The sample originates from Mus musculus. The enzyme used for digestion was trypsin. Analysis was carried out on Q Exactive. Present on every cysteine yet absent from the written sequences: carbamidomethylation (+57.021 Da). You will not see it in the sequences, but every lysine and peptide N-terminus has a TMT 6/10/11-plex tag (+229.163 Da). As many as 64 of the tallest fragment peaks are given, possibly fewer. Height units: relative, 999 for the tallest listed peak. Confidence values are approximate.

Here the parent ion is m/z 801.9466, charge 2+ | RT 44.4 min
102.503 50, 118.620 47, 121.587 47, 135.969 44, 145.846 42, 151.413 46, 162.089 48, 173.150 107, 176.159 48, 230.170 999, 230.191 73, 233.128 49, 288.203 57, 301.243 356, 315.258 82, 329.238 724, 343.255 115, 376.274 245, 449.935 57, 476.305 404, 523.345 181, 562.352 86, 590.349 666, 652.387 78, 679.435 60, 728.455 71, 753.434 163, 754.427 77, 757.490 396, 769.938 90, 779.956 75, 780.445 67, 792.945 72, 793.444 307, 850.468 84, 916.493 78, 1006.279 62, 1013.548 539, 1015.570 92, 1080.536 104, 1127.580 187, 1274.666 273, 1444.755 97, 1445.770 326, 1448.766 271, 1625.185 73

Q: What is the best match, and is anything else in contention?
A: VFNPYTEFK (0.99)

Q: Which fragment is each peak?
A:
230.17	cleaved tag
301.24	a1
329.24	b1
376.27	y1
476.31	b2
523.35	y2
562.35	a3
590.35	b3
652.39	y3
753.43	y4
792.95	parent-H2O²⁺
793.44	parent-NH3²⁺
850.47	b5
916.49	y5
1013.55	y6
1127.58	y7
1274.67	y8

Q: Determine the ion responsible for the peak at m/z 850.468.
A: The m/z 850.468 peak is b5, meaning the first 5 residues (VFNPY), charge 1+.

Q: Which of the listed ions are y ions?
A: y1, y2, y3, y4, y5, y6, y7 and y8.

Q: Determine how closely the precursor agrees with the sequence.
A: The computed m/z is 801.9502; the error is therefore -4.5 ppm.

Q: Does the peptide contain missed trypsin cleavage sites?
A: No missed cleavages.